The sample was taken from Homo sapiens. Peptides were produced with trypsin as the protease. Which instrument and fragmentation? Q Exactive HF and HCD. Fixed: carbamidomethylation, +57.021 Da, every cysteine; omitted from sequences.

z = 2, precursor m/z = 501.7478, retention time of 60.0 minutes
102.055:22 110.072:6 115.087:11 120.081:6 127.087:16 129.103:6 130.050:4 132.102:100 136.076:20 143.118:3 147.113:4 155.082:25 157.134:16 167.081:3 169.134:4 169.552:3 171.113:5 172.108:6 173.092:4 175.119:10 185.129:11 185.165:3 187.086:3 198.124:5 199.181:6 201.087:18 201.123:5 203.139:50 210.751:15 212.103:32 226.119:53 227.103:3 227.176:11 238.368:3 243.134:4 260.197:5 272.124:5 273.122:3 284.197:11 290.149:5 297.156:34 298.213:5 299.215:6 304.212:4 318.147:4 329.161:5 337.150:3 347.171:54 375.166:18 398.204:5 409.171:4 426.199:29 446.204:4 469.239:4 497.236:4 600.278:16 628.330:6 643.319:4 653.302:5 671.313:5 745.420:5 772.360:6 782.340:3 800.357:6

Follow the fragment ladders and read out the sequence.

The precursor, m/z 501.7478 with charge state 2+, has neutral mass 1001.481 Da.

y ladder, read from the C-terminal end, beginning with water plus a proton (19.018):
y1 132.102: +113.084 = L/I
y2 203.139: +71.037 = A
y? 628.330: +425.191 = a gap that this step does not resolve
Gap from the last y ion to MH+: 374.16 = a gap that this step does not resolve

b ladder (N-terminus first), start = proton (1.007):
b2 155.082: +154.075 = a mass that would fit G + P
b3 212.103: +57.021 = G
b4 375.166: +163.063 = Y
b6 600.278: +225.112 = a mass that would fit P + Q
b7 671.313: +71.035 = A
b8 800.357: +129.044 = E
Delta mass, final b ion to full peptide (MH+ minus water): 184.12 = a mass that would fit A + L/I

These singly charged ions give only part of the sequence: <gap 154.075>GY<gap 225.112>AEAL. Mass does not tell L from I, so L stands for either.

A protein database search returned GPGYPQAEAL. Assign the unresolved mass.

154.075 Da is GP, whose residues add up to 154.074.
225.112 Da is PQ, whose residues add up to 225.111.
Whole peptide: calculated 1001.482 Da, measured 1001.481.

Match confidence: very strong, 99%
Peak labels:
imm E	102.055
a2	127.087
y1	132.102
imm Y	136.076
b2	155.082
y2-H2O	185.129
y2	203.139
b3	212.103
int. AEA	272.124
int. PQA	297.156
int. PGY	318.147
a4	347.171
b4	375.166
int. PQAE	426.199
int. GYPQ	446.204
int. PQAEA	497.236
b6	600.278
y6	628.330
a7	643.319
b7-H2O	653.302
b7	671.313
a8	772.360
b8-H2O	782.340
b8	800.357